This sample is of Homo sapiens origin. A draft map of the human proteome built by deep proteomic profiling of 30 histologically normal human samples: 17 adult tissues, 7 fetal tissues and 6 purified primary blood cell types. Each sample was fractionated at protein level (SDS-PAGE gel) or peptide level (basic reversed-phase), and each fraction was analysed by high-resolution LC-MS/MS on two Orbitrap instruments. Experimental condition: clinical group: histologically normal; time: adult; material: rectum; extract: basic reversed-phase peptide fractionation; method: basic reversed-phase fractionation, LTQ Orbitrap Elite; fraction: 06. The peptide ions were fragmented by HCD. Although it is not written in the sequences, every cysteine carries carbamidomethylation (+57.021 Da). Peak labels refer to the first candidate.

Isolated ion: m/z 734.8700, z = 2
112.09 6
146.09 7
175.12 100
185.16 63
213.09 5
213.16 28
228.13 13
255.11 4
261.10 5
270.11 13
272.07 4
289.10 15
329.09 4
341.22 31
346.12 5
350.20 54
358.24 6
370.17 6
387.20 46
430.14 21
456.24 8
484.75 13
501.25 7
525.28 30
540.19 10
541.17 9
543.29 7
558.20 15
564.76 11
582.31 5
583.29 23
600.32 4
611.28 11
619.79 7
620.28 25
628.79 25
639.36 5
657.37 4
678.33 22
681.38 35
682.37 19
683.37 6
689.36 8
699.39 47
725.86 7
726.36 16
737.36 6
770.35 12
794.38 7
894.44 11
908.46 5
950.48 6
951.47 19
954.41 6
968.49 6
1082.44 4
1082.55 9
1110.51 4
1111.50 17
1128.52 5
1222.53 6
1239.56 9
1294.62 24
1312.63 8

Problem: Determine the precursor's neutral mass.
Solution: A neutral mass of 1467.725 Da follows from (m/z − 1.00728) × 2.

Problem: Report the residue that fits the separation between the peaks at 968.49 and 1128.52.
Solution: A residue mass of 160.03, that of cysteine (C) with carbamidomethylation, matches the observed gap of 160.03.

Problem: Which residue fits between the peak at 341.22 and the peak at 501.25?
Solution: A gap of 160.03 fits cysteine (C) with carbamidomethylation, residue mass 160.03.

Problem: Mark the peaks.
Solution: 175.12 (y1); 387.20 (y3); 600.32 (y5); 699.39 (y6); 350.20 (y6++); 456.24 (y8++); 968.49 (y9); 484.75 (y9++); 1128.52 (y10); 564.76 (y10++); 628.79 (y11++); 678.33 (y12++); 213.16 (b2); 341.22 (b3); 501.25 (b4); 770.35 (b7); 1294.62 (b12); 370.17 (y3-NH3); 582.31 (y5-H2O); 583.29 (y5-NH3); 681.38 (y6-H2O); 894.44 (y8-NH3); 950.48 (y9-H2O); 951.47 (y9-NH3); 1110.51 (y10-H2O); 1111.50 (y10-NH3); 1239.56 (y11-NH3); 619.79 (y11-H2O++); 620.28 (y11-NH3++); 185.16 (a2); 725.86 (prec-H2O++); 726.36 (prec-NH3++); 213.09 (int. PD); 228.13 (int. VQ); 261.10 (int. QC-CO); 270.11 (int. GPD); 289.10 (int. QC); 346.12 (int. QCG); 430.14 (int. CGPD); 525.28 (int. PDVGR); 112.09 (imm(R-NH3))

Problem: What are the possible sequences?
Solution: {"IVQCGPDVGRPDR": "99%"}

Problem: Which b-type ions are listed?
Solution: b2, b3, b4, b7 and b12.

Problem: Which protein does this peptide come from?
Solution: Transgelin (TAGLN, Q01995), residues 35 to 47.